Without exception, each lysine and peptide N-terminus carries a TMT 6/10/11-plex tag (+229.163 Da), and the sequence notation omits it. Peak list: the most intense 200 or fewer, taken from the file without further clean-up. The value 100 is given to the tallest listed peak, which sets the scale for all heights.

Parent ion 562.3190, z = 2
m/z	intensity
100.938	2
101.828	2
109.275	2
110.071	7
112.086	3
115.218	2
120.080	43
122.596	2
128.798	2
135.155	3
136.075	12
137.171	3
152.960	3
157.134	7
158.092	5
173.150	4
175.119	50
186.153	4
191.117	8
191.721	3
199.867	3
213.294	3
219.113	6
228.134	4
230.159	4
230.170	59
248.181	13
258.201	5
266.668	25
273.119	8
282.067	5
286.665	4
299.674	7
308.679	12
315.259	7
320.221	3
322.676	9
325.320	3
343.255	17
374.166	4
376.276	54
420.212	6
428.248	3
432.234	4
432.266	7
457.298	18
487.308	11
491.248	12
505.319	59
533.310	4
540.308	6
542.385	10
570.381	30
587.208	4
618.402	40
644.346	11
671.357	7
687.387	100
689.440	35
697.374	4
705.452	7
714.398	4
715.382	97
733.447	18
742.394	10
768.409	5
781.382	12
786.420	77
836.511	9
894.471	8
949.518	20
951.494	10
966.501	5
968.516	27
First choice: INLYTDR (80%) / LNIYTDR (5%)
Peaks accounted for, taking the likeliest candidate:
imm R-NH3	112.086
imm Y	136.075
y1-NH3	158.092
y1	175.119
cleaved tag	230.170
y2-NH3	273.119
a1	315.259
b1	343.255
y3-NH3	374.166
b2	457.298
a3	542.385
b3	570.381
a4	705.452
b4	733.447
y6	781.382
b6	949.518

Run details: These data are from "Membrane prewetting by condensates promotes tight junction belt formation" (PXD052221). The sample under study is from Canis lupus familiaris. Recorded for this sample: strain: MDCK-II. Protease for the digest: trypsin. Mass spectrometer: Orbitrap Fusion Lumos.